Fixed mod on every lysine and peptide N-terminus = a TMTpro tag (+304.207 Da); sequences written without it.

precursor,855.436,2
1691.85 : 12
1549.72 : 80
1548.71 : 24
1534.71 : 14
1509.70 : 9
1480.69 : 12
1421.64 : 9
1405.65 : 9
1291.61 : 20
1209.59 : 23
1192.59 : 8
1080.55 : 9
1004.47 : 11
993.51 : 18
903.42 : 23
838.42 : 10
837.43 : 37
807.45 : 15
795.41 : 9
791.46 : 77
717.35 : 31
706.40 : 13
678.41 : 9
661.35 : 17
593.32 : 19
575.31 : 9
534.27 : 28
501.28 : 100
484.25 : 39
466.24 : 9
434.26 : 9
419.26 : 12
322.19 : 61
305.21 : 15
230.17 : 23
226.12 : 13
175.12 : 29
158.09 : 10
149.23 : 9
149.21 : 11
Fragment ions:
- 175.12: y1
- 501.28: y4
- 717.35: y6
- 903.42: y8
- 1004.47: y9
- 1291.61: y12
- 419.26: b1
- 593.32: b3
- 706.40: b4
- 807.45: b5
- 993.51: b7
- 1080.55: b8
- 1209.59: b9
- 158.09: y1-NH3
- 484.25: y4-NH3
- 575.31: b3-H2O
- 678.41: a4
- 226.12: internal PQ
- 305.21: tag ion
Assignment: NSSLTGESEPQTR
Certainty: almost certain
Molecular formula: C63[13C]7H117N19[15N]2O28; Calculated mass: 1708.8552 Da; Intensity explained: 47%; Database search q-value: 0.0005; Measured neutral mass: 1708.857 Da; Specificity: one end was not made by the enzyme; Order taken from the database: G6-E7, P10-T12

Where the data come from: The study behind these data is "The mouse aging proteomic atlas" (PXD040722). The analysed material came from Mus musculus. Conditions of this sample: strain: C57BL/6J; genotype: wild type; mixed in run: ages 6, 15, 24 and 30 months. Protein cleavage by trypsin. Mass spectrometer used: Orbitrap Fusion Lumos.